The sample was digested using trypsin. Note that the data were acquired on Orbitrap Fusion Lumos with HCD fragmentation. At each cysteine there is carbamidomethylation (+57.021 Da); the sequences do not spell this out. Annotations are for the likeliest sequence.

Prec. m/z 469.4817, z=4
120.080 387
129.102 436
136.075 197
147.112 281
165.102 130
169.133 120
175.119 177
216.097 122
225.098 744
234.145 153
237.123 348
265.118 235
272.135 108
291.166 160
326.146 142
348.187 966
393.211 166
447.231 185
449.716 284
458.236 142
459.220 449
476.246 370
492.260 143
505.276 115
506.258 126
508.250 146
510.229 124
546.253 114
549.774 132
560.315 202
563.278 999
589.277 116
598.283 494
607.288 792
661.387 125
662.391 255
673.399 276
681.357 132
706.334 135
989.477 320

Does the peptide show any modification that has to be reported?
None.

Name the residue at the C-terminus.
That is lysine (K).

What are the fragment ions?
129.10 y1-H2O
147.11 y1
216.10 int. SQ
225.10 b2
234.15 y2
291.17 y3
326.15 b3
348.19 y4
449.72 b8^2
458.24 y5-H2O
459.22 y5-NH3
476.25 y5
506.26 b9^2
508.25 b5-H2O
546.25 y6-NH3
549.77 b10^2
563.28 y6
598.28 b11-H2O^2
607.29 b11^2

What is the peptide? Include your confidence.
SHTSLKDELSDVSQGGSK - near certain

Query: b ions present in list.
b2, b3, b8, b9, b10 and b11.

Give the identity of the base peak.
m/z 563.278, ion y6, the last 6 residues (SQGGSK), charge 1+.

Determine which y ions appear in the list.
y1, y2, y3, y4, y5 and y6.